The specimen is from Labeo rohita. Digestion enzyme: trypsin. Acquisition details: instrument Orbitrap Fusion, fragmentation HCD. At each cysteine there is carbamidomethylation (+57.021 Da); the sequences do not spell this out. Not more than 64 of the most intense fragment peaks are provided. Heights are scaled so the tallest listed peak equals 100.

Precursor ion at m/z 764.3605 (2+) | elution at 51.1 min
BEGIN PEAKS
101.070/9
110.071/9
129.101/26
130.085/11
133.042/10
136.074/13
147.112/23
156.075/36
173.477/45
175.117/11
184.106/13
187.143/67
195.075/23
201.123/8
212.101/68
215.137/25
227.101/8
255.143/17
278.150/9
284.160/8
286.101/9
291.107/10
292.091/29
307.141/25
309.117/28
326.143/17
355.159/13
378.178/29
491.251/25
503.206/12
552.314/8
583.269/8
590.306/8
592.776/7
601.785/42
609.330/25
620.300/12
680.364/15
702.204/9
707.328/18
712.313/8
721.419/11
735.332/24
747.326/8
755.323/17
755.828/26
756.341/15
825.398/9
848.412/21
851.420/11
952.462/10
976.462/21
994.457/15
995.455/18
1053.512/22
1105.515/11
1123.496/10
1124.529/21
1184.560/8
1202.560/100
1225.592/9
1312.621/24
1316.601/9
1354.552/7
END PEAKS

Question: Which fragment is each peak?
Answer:
147.112 → y(1)
307.141 → y(2)
378.178 → y(3)
620.300 → y(5)
735.332 → y(6)
848.412 → y(7)
976.462 → y(8)
1105.515 → y(9)
1202.560 → y(10)
601.785 → y(10)++
1316.601 → y(11)
707.328 → y(12)++
212.101 → b(2)
326.143 → b(3)
129.101 → y(1)-H2O
130.085 → y(1)-NH3
1184.560 → y(10)-H2O
592.776 → y(10)-H2O++
195.075 → b(2)-NH3
309.117 → b(3)-NH3
184.106 → a(2)
227.101 → PE internal
355.159 → PEQ internal
583.269 → PEQID internal
712.313 → PEQIDE internal
101.070 → imm. Q
133.042 → imm. C(cam)

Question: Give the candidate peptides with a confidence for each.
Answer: {"NPNPEQIDEIACK": 0.99}